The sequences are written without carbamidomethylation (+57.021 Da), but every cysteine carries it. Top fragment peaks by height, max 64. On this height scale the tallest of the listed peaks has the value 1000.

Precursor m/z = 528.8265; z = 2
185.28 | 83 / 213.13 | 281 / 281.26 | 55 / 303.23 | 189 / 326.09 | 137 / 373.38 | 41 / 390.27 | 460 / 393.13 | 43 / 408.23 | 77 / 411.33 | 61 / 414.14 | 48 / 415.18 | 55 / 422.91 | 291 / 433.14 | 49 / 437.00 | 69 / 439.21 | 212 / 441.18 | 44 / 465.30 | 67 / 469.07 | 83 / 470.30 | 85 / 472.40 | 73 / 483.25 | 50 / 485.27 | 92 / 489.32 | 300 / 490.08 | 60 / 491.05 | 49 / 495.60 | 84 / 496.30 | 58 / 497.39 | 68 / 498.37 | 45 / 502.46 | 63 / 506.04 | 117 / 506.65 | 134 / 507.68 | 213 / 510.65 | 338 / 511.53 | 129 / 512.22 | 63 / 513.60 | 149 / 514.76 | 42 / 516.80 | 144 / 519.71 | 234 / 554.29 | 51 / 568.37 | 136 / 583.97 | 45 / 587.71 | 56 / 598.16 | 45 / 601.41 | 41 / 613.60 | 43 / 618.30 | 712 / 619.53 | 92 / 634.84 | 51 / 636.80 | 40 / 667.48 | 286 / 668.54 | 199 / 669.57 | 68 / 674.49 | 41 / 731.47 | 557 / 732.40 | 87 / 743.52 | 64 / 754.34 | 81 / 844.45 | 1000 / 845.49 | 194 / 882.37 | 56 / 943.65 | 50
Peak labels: 303.23 = y2, 390.27 = y3, 489.32 = y4, 618.30 = y5, 731.47 = y6, 844.45 = y7, 422.91 = y7^2+, 943.65 = y8, 213.13 = b2, 326.09 = b3, 439.21 = b4, 568.37 = b5, 667.48 = b6, 754.34 = b7, 185.28 = a2, 411.33 = a4, 519.71 = prec-18^2+, 732.40 = y6 iso1, 845.49 = y7 iso1
Candidates:
#1 IVLIEVSQR (confident, 99%)
Modifications: none | Calculated monoisotopic mass: 1055.6339 Da | Precursor mass error: +4.3 ppm | Bond coverage: 7 of 8 | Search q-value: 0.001 | Protein: SUI1 domain-containing protein (Tb11.03.0700, Q387K7) | Protein positions: 268-276 | Observed mass: 1055.638 Da | Order taken from the database: Q8-R9

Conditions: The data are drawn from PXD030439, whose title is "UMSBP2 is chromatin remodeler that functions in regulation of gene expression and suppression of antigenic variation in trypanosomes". Sample source (organism): Trypanosoma brucei. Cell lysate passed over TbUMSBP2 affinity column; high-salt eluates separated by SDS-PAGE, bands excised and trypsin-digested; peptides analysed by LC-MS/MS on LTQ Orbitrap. Experimental condition: material: cell lysate; treatment: affinity pull-down with TbUMSBP2 bait; extract: high-salt eluate, SDS-PAGE gel band, tryptic digest. Peptides were produced with trypsin as the protease. Mass spectrometer: LTQ Orbitrap. Fragmentation method: CID. Low-resolution MS/MS; allow 0.5 m/z on fragment masses.